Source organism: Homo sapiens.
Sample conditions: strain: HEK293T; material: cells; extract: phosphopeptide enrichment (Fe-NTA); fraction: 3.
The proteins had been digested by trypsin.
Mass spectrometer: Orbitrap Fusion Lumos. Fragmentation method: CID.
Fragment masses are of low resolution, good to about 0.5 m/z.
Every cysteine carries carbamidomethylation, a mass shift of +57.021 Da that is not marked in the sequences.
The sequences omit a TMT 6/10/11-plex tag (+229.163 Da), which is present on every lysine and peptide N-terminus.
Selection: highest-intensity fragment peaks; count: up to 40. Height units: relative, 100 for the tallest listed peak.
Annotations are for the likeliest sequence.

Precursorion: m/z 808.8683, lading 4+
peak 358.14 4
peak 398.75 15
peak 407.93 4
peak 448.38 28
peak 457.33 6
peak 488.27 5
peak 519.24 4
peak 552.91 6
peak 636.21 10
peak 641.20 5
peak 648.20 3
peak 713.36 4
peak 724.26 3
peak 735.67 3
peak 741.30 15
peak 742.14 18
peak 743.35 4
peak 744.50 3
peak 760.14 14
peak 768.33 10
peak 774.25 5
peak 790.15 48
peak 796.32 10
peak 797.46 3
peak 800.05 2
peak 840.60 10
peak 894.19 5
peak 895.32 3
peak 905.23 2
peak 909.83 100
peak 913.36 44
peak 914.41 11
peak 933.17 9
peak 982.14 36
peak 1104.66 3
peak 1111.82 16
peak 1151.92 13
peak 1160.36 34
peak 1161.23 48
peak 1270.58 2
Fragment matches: {"519.24": "y4+", "648.20": "y5+ +E", "894.19": "y7+ +DM", "552.91": "y9++ +PI", "790.15": "y13++", "840.60": "y14++ +T", "982.14": "y17++ +PGE", "1160.36": "y20++ +PEM", "488.27": "b2+ +EE", "713.36": "b4+ +PQ", "913.36": "b6+ +TV", "1270.58": "b9+ +PEM", "796.32": "b5-H2O+", "636.21": "y10++ or b9++", "741.30": "y12++ or y13-H3PO4++", "933.17": "y16++ or y17-H3PO4++", "1111.82": "y19++ or y20-H3PO4++", "1151.92": "y20-NH3++ or y20-H2O++", "1161.23": "b19-H2O++ or y21-H3PO4++", "797.46": "b5-H2O+ isotope", "914.41": "b6+ isotope"}
ID: EEPQTVPEMPGETPPLS(ph)PIDMESQER
P(correct): 0.98
Other possibilities: none found
Modifications: phosphorylation on S17
Molecular formula: C131[13C]4H216N32[15N]O52PS2
Theoretical neutral mass: 3231.4556 Da
Mass error: -3.5 ppm
Bonds covered: 10 of 25
Source protein: Transcription factor Jun (JUN, P05412)
Position in protein: 227-252
Taxon: Homo sapiens
Observed mass: 3231.444 Da